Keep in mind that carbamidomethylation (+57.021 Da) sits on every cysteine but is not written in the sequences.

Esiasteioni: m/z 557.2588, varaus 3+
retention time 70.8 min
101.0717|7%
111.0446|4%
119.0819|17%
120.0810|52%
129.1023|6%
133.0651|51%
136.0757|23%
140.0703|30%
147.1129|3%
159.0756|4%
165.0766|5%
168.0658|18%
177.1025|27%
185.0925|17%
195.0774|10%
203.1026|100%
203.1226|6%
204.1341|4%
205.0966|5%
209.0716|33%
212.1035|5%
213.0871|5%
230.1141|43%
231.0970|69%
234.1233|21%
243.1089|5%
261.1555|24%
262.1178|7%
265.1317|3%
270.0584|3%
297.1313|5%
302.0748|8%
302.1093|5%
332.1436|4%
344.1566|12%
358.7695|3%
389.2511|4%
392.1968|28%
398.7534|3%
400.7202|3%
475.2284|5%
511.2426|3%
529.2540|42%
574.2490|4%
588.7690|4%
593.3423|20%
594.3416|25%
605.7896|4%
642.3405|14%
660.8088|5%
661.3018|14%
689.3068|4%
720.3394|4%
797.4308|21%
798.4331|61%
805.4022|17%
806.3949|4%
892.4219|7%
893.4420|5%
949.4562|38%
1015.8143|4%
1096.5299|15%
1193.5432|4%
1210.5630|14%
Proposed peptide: TETQNFGSYLHMGGK - 0.99
PTMs: none
Molecular formula: C72H108N20O24S
Calculated mass: 1668.7566 Da
Error: -1.2 ppm
Intensity explained: 63%
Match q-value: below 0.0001
From protein: Elongation factor Ts (tsf, A0A3Q8CM13)
Taxon: Liquorilactobacillus hordei
Observed mass: 1668.755 Da
Stretches of unproven order: T1-E2
Matched peaks: [(147.11, "y1 +K"), (204.13, "y2 +G"), (261.16, "y3 +G"), (392.20, "y4 +M"), (529.25, "y5 +H"), (265.13, "y5(2+)"), (642.34, "y6 +L"), (805.40, "y7 +Y"), (892.42, "y8 +S"), (949.46, "y9 +G"), (475.23, "y9(2+)"), (1096.53, "y10 +F"), (1210.56, "y11 +N"), (605.79, "y11(2+)"), (720.34, "y13(2+) +TQ"), (231.10, "b2 +TE"), (332.14, "b3 +T"), (574.25, "b5 +QN"), (129.10, "y1-18"), (1193.54, "y11-17"), (660.81, "y12-18(2+)"), (661.30, "y12-17(2+)"), (213.09, "b2-18"), (203.10, "a2"), (177.10, "internal FG-28"), (205.10, "internal FG"), (212.10, "internal TQ-18"), (230.11, "internal TQ"), (234.12, "internal NF-28"), (243.11, "internal QN"), (262.12, "internal NF"), (344.16, "internal TQN"), (101.07, "Q immonium"), (120.08, "F immonium"), (136.08, "Y immonium")]

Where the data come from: Recorded for this sample: organism: Liquorilactobacillus hordei; strain: TMW 1.1822; material: whole culture cells; treatment: none (single culture); time: 10 hour; medium: water kefir medium. Protease used: trypsin. Setup: Q Exactive HF, HCD.